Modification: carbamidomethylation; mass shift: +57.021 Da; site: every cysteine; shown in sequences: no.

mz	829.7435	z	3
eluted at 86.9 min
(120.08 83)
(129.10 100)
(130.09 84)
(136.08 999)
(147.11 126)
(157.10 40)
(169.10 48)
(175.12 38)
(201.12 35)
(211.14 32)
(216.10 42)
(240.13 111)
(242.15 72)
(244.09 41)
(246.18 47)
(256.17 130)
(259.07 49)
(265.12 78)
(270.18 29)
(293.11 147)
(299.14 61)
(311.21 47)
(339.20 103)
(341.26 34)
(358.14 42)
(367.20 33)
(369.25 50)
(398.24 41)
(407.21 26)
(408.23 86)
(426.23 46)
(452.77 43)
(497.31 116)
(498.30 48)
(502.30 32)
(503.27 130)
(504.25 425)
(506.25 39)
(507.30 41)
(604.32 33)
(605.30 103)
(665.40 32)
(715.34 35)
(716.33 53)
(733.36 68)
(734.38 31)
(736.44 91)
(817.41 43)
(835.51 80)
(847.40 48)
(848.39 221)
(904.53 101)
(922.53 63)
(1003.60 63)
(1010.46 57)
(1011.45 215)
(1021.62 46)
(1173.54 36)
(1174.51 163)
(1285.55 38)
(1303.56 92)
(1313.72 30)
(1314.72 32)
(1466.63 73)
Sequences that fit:
1. VGVLQPAAVSVYEYYDQ(+0.98)TPCVK, toss-up
Neutral mass: 2486.209 Da
Fragment ions:
y1	147.11
y2	246.18
y4	503.27
y5	604.32
y6	733.36
y7	848.39
y8	1011.45
y9	1174.51
y10	1303.56
y11	1466.63
b2	157.10
b3	256.17
b4	369.25
b5	497.31
b7	665.40
b8	736.44
b9	835.51
b10	922.53
b11	1021.62
b13	1313.72
y1-NH3	130.09
y6-H2O	715.34
y6-NH3	716.33
y10-H2O	1285.55
b10-H2O	904.53
b11-H2O	1003.60
a2	129.10
a4	341.26
internal PA	169.10
internal PAA	240.13
internal LQ	242.15
internal YE-CO	265.12
internal GVL	270.18
internal YE	293.11
internal LQP	339.20
internal GVLQ	398.24
internal PAAVS	426.23
Y immonium	136.08
b13 M+1	1314.72

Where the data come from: The sample was sourced from Dicentrarchus labrax. Sample conditions: material: blood serum. The digesting enzyme was trypsin. The peptides were measured on Orbitrap Exploris 480.